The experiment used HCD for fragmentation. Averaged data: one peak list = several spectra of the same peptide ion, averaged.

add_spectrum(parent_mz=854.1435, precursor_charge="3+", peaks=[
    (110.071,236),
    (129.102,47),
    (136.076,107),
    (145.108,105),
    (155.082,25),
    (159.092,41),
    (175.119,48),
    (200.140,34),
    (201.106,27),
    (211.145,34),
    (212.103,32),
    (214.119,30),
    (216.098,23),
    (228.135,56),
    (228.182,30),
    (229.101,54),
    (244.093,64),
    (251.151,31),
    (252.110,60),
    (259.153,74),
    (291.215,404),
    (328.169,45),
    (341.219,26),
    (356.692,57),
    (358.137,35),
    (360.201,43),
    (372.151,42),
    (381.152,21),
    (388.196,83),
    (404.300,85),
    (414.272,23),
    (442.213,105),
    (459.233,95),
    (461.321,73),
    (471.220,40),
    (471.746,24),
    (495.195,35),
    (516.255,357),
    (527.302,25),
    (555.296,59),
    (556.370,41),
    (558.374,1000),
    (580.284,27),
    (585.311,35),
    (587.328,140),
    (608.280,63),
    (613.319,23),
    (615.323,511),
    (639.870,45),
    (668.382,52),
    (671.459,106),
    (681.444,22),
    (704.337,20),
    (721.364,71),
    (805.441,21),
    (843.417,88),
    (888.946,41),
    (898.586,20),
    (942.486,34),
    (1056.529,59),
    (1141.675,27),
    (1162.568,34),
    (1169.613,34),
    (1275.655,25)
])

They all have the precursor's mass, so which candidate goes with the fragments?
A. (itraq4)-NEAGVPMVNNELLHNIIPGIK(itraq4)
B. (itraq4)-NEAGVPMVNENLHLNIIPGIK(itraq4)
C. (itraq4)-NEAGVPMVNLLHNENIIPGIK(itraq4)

Candidate C. Looking at matched b and y ions, we get 15 for A, 15 for B and 18 for C.

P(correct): 0.99
Matched peaks: 291.215 y1, 404.300 y2, 461.321 y3, 558.374 y4, 671.459 y5, 898.586 y7, 1141.675 y9, 639.870 y10^2, 259.153 b1, 388.196 b2, 459.233 b3, 516.255 b4, 615.323 b5, 843.417 b7, 942.486 b8, 1056.529 b9, 1169.613 b10, 888.946 b15^2, 360.201 a2, 587.328 a5, 155.082 int(PG), 200.140 int(NL-CO), 201.106 int(PM-CO), 211.145 int(IP), 214.119 int(VN), 216.098 int(NE-CO), 228.135 int(NL), 229.101 int(PM), 244.093 int(NE), 251.151 int(LH), 252.110 int(HN), 328.169 int(VPM), 341.219 int(NLL), 358.137 int(NEN), 381.152 int(HNE), 442.213 int(PMVN), 471.220 int(NENI), 495.195 int(HNEN), 555.296 int(PMVNL), 668.382 int(PMVNLL), 110.071 H immonium, 145.108 tag ion